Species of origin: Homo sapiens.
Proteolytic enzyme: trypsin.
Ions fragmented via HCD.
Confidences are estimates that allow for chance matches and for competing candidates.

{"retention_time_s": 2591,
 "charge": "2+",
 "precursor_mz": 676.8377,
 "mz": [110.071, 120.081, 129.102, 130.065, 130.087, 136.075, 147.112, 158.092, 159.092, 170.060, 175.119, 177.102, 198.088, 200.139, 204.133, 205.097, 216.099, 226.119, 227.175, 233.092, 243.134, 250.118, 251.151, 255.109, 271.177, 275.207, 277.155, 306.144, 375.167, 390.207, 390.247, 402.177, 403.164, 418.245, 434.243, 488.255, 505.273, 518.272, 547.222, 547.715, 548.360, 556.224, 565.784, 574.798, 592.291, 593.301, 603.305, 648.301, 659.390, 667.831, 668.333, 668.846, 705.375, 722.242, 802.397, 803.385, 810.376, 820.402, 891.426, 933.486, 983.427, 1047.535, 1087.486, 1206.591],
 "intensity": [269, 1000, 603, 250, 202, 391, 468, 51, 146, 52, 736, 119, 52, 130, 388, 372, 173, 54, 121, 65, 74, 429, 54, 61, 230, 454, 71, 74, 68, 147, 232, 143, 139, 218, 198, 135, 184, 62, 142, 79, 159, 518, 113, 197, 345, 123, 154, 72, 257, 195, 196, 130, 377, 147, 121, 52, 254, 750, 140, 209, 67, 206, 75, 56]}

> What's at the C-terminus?
Lysine (K)

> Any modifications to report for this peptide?
No modification to report.

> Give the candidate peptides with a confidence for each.
1) FGTNIDLSDDKK (0.85)
2) FGTNIDLSDN(+0.98)KK (0.05)

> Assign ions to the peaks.
120.081 [imm. F], 129.102 [y_1-H2O], 130.087 [y_1-NH3], 147.112 [y_1], 177.102 [a_2], 198.088 [int TN-H2O], 205.097 [b_2], 216.099 [int TN], 275.207 [y_2], 306.144 [b_3], 402.177 [b_4-H2O], 403.164 [b_4-NH3], 565.784 [y_10-H2O++], 592.291 [y_5], 603.305 [y_11++], 648.301 [b_6], 667.831 [precursor-H2O++], 668.333 [precursor-H2O++ isotope], 705.375 [y_6], 802.397 [y_7-H2O], 820.402 [y_7], 933.486 [y_8], 1047.535 [y_9]